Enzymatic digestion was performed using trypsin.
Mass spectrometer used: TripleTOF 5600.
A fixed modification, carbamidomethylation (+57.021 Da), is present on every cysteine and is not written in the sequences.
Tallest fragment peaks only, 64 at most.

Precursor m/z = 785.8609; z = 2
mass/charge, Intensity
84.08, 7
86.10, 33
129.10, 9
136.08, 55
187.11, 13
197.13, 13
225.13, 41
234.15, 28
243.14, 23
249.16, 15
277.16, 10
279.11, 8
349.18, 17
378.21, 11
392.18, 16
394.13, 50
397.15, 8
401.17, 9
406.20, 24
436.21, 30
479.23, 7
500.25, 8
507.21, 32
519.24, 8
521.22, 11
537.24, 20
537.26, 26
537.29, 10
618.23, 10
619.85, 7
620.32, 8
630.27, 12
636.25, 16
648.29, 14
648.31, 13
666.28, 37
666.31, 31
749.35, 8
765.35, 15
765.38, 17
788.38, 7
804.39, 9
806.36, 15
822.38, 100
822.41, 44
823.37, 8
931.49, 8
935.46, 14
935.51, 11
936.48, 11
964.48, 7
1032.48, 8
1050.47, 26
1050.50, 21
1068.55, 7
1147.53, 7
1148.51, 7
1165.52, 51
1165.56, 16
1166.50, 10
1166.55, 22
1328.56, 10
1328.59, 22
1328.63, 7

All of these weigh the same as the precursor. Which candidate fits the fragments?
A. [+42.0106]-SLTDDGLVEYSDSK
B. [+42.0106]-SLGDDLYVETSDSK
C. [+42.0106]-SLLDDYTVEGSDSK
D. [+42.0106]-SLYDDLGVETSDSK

D

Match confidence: confident, 99%
Fragment ions:
mz,ion
86.10,Imm-L/I
129.10,y1-H2O
225.13,b2-H2O
234.15,y2
243.14,b2
378.21,a3
392.18,internal-LYD
394.13,internal-YDD
406.20,b3
436.21,y4
507.21,internal-LYDD
519.24,y5-H2O
521.22,b4
537.24,y5
618.23,b5-H2O
636.25,b5
648.29,y6-H2O
666.28,y6
749.35,b6
765.35,y7
806.36,b7
822.38,y8
935.46,y9
1032.48,y10-H2O
1050.50,y10
1147.53,y11-H2O
1148.51,y11-NH3
1165.52,y11
1328.59,y12